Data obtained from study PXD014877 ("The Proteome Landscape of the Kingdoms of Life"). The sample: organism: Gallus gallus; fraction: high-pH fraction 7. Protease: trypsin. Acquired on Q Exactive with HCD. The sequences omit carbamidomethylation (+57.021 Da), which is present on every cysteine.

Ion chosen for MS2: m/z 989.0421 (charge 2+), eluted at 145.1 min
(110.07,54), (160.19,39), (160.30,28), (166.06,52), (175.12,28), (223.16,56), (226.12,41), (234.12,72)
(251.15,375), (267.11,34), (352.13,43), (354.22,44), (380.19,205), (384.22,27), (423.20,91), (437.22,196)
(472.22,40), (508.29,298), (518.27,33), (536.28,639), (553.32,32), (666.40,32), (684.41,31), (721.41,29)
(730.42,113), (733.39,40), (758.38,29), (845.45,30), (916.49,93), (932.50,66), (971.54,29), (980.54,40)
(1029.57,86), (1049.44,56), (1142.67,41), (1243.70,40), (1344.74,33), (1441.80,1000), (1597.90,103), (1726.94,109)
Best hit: LHEGVPTTLIADSAAAAAIR (confidence 99%)
Modifications: none; Formula: C86H145N25O28; Intensity explained: 85%; Cleavages seen: 12 of 19; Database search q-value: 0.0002; From protein: Methylthioribose-1-phosphate isomerase (MRI1, A0A8V0XJU7); Protein's organism: Gallus gallus; Precursor neutral mass: 1976.070 Da; Stretches of unproven order: T8-L9, S13-I19
Matched peaks:
175.12 → y1
730.42 → y8
845.45 → y9
916.49 → y10
1029.57 → y11
1243.70 → y13
1344.74 → y14
1441.80 → y15
721.41 → y15++
1597.90 → y17
1726.94 → y18
932.50 → y19++
251.15 → b2
380.19 → b3
437.22 → b4
536.28 → b5
518.27 → b5-H2O
223.16 → a2
508.29 → a5
980.54 → p-NH3++
267.11 → int. HE
423.20 → int. HEGV
110.07 → immonium H